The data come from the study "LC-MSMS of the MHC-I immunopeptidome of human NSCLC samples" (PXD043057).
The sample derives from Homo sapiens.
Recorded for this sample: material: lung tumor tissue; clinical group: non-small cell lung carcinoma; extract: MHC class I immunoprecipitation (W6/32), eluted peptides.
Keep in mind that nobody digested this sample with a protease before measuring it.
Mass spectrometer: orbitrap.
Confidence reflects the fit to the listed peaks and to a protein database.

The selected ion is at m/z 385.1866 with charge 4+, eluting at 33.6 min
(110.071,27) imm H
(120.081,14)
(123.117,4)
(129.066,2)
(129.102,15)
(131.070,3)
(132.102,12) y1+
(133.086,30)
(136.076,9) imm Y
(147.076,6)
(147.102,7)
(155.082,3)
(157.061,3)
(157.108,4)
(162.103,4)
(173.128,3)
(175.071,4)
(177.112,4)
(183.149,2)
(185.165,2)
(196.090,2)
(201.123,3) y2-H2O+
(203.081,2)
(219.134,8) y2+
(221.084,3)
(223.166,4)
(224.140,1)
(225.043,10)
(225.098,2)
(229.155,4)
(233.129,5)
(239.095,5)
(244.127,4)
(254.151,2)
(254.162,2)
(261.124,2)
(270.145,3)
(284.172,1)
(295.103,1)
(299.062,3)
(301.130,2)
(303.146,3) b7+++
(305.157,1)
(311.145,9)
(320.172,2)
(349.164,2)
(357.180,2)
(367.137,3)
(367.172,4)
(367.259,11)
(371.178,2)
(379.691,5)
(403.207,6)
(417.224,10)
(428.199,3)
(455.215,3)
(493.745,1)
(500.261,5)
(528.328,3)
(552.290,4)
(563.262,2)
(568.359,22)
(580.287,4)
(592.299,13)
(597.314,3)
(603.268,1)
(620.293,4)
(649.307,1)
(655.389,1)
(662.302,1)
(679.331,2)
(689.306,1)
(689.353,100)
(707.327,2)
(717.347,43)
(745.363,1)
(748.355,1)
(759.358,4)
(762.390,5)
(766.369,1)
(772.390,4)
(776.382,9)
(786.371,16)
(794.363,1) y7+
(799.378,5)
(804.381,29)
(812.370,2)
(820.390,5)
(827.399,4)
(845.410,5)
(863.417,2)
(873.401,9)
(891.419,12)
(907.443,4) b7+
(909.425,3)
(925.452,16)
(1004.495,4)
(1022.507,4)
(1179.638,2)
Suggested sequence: ESENKRYSSHTSL
Assignment confidence: very likely, 90%
Mods: none | Formula: C63H100N20O25 | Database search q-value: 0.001 | Protein match: Transcription factor RFX4 (RFX4, Q33E94) | Residues whose order the peaks leave open: E1-R6, S8-T11